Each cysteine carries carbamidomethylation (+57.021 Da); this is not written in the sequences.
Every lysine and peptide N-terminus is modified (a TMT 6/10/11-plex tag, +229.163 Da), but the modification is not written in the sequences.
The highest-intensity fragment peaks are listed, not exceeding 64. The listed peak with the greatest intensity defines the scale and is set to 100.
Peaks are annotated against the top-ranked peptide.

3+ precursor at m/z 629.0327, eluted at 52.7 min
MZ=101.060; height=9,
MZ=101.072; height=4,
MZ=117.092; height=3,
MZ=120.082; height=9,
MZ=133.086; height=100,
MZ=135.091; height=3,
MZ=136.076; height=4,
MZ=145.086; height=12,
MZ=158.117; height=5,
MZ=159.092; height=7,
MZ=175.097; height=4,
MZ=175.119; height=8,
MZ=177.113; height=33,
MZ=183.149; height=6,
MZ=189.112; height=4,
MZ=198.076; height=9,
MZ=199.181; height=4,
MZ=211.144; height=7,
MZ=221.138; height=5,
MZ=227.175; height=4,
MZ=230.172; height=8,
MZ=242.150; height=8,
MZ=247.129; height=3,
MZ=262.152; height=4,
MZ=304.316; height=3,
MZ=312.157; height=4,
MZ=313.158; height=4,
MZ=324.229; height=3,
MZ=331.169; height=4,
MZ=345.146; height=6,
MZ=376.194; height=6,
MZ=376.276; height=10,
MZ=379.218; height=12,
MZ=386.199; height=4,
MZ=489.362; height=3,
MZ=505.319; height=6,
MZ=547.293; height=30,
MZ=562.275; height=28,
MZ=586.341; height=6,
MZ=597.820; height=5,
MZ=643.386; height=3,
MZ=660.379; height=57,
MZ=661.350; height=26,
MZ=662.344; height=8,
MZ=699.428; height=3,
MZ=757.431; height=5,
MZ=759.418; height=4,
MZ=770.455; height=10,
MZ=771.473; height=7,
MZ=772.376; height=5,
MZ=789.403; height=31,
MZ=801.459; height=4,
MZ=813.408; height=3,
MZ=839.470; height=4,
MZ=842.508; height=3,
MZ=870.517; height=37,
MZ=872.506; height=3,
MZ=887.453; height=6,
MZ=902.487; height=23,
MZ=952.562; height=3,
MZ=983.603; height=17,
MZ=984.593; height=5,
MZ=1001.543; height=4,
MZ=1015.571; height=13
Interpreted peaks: 175.119 -> y(1), 262.152 -> y(2), 376.194 -> y(3), 562.275 -> y(4), 789.403 -> y(6), 902.487 -> y(7), 1015.571 -> y(8), 547.293 -> b(3), 660.379 -> b(4), 757.431 -> b(5), 870.517 -> b(6), 983.603 -> b(7), 772.376 -> y(6)-NH3, 386.199 -> y(6)-H2O^2, 183.149 -> int. IP-CO, 199.181 -> int. II-CO, 211.144 -> int. IP, 227.175 -> int. II, 242.150 -> int. IQ, 324.229 -> int. IPI, 101.072 -> imm Q, 159.092 -> imm W, 230.172 -> tag ion
Best match: TTDIPIIIQVWNSR
Match probability: 99%
Modified residues: only the fixed ones; Bonds covered: 10 of 13; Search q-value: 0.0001; Protein's organism: Rattus norvegicus

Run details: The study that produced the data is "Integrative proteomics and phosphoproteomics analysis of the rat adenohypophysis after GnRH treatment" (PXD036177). Material from Rattus norvegicus was analysed. The sample: material: adenohypophysis; multiplexed conditions: negative control and GnRH (gonadorelin) treated. The digestion used trypsin. Note that the data were acquired on Q Exactive HF with HCD fragmentation.